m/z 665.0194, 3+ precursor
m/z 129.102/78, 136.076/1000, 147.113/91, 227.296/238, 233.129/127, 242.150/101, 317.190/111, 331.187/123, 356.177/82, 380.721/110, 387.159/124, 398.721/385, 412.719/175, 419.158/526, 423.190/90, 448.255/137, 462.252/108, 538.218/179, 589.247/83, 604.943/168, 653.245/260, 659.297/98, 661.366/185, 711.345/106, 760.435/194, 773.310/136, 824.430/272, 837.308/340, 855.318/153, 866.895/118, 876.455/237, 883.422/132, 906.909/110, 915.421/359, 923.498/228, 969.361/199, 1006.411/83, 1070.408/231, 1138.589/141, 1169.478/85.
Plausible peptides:
1) TVIVHGFTLGEKGEKM[Dioxidation]SK	30%
Observed mass: 1992.036 Da
Fragment assignments: y1-H2O+ 129.102, y1+ 147.113, y6++ 356.177, b13-H2O++ 661.366, y6+ 711.345, y10+ 1138.589

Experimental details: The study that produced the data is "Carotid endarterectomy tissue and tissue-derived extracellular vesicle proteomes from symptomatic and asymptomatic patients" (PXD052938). This one is from Homo sapiens. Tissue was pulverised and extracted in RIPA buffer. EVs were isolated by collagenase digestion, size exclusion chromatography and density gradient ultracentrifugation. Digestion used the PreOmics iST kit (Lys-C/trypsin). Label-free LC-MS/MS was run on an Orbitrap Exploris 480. The peptides result from digestion with trypsin. Setup: Orbitrap Exploris 480, HCD.